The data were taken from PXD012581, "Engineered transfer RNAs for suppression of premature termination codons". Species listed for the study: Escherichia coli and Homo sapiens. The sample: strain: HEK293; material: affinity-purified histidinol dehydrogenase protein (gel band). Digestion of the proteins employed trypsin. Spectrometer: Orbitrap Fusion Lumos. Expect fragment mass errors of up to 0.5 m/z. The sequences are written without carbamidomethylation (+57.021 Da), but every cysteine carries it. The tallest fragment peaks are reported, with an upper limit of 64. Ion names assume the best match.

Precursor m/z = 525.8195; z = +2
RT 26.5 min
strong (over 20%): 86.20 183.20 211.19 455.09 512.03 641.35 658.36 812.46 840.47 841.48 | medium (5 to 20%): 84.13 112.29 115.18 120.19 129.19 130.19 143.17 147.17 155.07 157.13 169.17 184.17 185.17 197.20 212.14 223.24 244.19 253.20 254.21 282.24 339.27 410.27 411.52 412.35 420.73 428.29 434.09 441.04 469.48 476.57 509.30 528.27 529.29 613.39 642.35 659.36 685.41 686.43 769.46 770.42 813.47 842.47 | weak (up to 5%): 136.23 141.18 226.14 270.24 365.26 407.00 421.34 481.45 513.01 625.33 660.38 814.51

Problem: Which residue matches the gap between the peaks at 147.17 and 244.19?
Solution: Measured gap 97.02 versus residue mass 97.05: a match to proline (P).

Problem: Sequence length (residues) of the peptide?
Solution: Peptide length = 11 residues.

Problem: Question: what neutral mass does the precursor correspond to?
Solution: In daltons, 1049.624, from (m/z − 1.00728) × 2.

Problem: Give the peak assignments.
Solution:
147.17 → y1
244.19 → y2
223.24 → y5++
641.35 → y7
840.47 → y9
420.73 → y9++
469.48 → y10++
211.19 → b2
339.27 → b3
410.27 → b4
509.30 → b5
129.19 → y1-H2O
226.14 → y2-H2O
428.29 → y5-NH3
183.20 → a2
642.35 → y7 M+1
841.48 → y9 M+1

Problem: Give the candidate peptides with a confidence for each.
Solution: LPKAVPGGSPK (0.99)

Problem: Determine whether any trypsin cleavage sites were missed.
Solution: 1; cleavage was missed after K3.

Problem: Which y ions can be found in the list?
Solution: y1, y2, y5, y7, y9 and y10.

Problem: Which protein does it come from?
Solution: Rho guanine nucleotide exchange factor 26 (ARHGEF26, Q96DR7, Homo sapiens), residues 116 to 126.